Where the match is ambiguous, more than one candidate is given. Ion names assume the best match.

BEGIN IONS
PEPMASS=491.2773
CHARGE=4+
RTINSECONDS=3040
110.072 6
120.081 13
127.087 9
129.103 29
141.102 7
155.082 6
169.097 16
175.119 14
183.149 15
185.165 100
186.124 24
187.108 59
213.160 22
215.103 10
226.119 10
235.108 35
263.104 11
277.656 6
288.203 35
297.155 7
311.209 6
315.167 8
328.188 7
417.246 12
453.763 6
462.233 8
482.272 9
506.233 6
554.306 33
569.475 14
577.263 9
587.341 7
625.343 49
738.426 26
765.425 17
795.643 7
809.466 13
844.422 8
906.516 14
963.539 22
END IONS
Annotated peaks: 175.119 (y1 +R); 288.203 (y2 +L); 417.246 (y3 +E); 554.306 (y4 +H); 277.656 (y4 2+); 625.343 (y5 +A); 738.426 (y6 +L); 809.466 (y7 +A); 906.516 (y8 +P); 453.763 (y8 2+); 963.539 (y9 +G); 482.272 (y9 2+); 587.341 (y11 2+ +PL); 213.160 (b2 +LV); 328.188 (b3 +D); 185.165 (a2); 127.087 (int. GP-CO); 141.102 (int. PA-CO); 155.082 (int. GP); 169.097 (int. PA); 186.124 (int. GK); 187.108 (int. VD-CO); 215.103 (int. VD); 226.119 (int. GPA); 235.108 (int. DF-CO); 263.104 (int. DF); 297.155 (int. GKE-H2O); 315.167 (int. GKE); 462.233 (int. FGKE); 110.072 (imm H); 120.081 (imm F)
Leading candidate: LVDFGKEPLGPALAHELR
Estimated probability: 0.99
Monoisotopic mass: 1961.0734 Da
Share of listed intensity explained: 84%
Bond coverage: 12 of 17
Protein match: Methanethiol oxidase (SELENBP1, Q13228)
Position in protein: 443-460
Neutral mass: 1961.080 Da
Order not fixed by the main ion series: L1-V2, F4-E7, P8-L9

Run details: The sample is from Homo sapiens. Fragmentation type: HCD.